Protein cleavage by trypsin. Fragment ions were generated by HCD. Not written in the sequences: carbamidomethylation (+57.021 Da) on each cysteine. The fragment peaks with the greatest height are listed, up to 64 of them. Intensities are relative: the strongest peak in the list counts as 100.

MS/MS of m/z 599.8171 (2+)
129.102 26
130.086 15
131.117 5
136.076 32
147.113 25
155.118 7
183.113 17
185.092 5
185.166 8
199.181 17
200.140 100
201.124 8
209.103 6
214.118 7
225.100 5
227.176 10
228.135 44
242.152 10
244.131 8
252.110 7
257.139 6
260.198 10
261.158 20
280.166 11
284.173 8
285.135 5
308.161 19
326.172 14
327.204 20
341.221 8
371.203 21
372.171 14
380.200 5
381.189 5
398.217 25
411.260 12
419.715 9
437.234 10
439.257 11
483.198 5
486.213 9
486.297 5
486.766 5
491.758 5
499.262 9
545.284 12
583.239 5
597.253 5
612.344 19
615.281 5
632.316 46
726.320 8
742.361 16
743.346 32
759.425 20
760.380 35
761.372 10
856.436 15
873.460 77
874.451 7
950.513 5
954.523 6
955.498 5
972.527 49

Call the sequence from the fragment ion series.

In neutral form, the 2+ precursor at m/z 599.8171 has a mass of 1197.620 Da.

The y series is read from the C-terminus and starts from water plus a proton (19.018):
y1 147.113: +128.095 = K
y2 261.158: +114.045 = N
y3 398.217: +137.059 = H
y4 545.284: +147.067 = F
y5 632.316: +87.032 = S
y6 760.380: +128.064 = Q
y7 873.460: +113.080 = L/I
From the last y ion to the intact peptide (MH+): 325.17 = an unread stretch

b series, reading in from the N-terminus, initial value a proton (1.007):
b(n) 326.172: +325.165 = an unread stretch
b(n) 439.257: +113.085 = L/I

Sequence with mass gaps: (325.165 Da)LQSFHNK. L = Leu or Ile.

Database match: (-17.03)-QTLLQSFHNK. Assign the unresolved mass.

325.165: (-17.03)-QTL, 325.164 by calculation
Total: 1197.614 Da calculated, 1197.620 Da from the precursor.

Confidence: almost certain
Interpreted peaks: 129.102 = y1-H2O; 130.086 = y1-NH3; 147.113 = y1; 185.092 = a2; 199.181 = internal-LL-CO; 227.176 = internal-LL; 242.152 = internal-LQ; 244.131 = y2-NH3; 252.110 = internal-HN; 257.139 = internal-FH-CO; 261.158 = y2; 285.135 = internal-FH; 308.161 = b3-H2O; 326.172 = b3; 381.189 = y3-NH3; 398.217 = y3; 411.260 = a4; 437.234 = y7 2+; 439.257 = b4; 486.213 = internal-SFHN; 545.284 = y4; 632.316 = y5; 742.361 = y6-H2O; 743.346 = y6-NH3; 760.380 = y6; 856.436 = y7-NH3; 873.460 = y7
Further peaks fit a co-eluting peptide: NLVNFLQSHK [z=2] - 228.135 = b2; 284.173 = y2; 327.204 = b3; 371.203 = y3; 499.262 = y4; 612.344 = y5; 972.527 = y8